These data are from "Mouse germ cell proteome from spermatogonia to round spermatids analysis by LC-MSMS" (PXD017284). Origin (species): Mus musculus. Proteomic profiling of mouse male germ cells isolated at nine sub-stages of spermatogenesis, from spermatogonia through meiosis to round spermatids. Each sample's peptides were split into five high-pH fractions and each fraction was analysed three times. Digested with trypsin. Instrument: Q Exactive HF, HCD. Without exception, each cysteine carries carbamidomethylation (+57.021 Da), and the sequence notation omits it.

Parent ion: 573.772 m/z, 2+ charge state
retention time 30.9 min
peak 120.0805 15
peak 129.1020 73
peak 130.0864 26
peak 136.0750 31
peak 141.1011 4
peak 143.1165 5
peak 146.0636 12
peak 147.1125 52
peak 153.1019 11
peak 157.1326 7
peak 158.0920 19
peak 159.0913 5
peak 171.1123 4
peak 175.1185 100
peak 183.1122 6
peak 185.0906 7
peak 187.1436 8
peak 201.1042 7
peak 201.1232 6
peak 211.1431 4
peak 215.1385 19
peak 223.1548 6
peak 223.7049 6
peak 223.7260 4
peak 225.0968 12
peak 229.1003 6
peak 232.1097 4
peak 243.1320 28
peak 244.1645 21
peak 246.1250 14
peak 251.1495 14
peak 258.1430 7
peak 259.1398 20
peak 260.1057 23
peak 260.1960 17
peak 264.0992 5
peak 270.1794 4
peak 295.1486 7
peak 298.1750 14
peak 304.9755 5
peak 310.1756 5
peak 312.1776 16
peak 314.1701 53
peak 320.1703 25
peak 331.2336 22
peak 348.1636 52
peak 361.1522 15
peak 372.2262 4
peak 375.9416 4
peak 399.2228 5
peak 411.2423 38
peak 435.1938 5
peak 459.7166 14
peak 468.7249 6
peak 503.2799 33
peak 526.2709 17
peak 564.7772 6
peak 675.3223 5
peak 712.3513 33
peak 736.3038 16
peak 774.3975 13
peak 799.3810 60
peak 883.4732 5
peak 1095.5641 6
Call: (-17.03)-QVHSWDVHR
Confidence in the match: firm
Modifications: cyclisation to pyroglutamate on the N-terminus | Formula: C51H71N17O14 | Matched intensity: 39% | Bond coverage: 7 of 8 | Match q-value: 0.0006 | From protein: Nuclear pore complex protein Nup133 (Nup133, Q8R0G9) | Position in protein: 305-313 | Neutral mass: 1145.529 Da | Order not fixed by the main ion series: Q1-V2
What each peak is:
mz,ion
158.0920,y1-NH3
159.0913,immonium W
175.1185,y1
183.1122,a2
295.1486,y2-NH3
312.1776,y2
320.1703,a3
348.1636,b3
411.2423,y3
435.1938,b4
459.7166,y7-H2O++
468.7249,y7++
526.2709,y4
564.7772,parent-H2O++
712.3513,y5
736.3038,b6
799.3810,y6